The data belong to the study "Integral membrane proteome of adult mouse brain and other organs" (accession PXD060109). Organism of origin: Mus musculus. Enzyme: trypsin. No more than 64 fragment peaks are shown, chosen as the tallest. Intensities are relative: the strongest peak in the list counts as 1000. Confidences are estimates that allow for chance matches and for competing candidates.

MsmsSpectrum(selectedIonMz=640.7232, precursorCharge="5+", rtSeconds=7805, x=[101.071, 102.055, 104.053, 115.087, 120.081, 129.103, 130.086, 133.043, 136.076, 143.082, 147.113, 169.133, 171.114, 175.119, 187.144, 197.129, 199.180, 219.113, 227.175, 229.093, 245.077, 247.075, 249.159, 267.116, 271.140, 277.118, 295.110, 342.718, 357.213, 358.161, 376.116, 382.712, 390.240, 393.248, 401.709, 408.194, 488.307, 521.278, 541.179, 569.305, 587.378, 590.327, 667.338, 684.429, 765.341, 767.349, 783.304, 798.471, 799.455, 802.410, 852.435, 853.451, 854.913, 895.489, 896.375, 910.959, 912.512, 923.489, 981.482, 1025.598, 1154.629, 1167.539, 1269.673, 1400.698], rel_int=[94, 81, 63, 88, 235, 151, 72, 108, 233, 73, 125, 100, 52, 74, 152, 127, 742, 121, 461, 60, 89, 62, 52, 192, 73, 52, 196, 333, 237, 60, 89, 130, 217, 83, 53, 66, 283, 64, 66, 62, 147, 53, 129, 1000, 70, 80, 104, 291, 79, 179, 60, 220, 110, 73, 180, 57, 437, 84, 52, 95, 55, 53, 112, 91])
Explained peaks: 147.113 = y_1 +K | 590.327 = y_4 +WKE | 802.410 = y_6 +PD | 401.709 = y_6^2+ | 853.451 = y_14^2+ | 569.305 = y_14^3+ | 910.959 = y_15^2+ +D | 143.082 = b_2 +AA | 271.140 = b_3 +Q | 129.103 = y_1-18 | 130.086 = y_1-17 | 115.087 = a_2 | 101.071 = Q immonium | 102.055 = E immonium | 120.081 = F immonium | 133.043 = C(cam) immonium
Peptide candidates: {"AAQIGAHTLS[+27.9949]GAC[+57.0215]LDPAAFKELFPDWKEK": 0.20, "AAQIGAHT[+27.9949]LSGAC[+57.0215]LDPAAFKELFPDWKEK": 0.10, "something else": 0.70}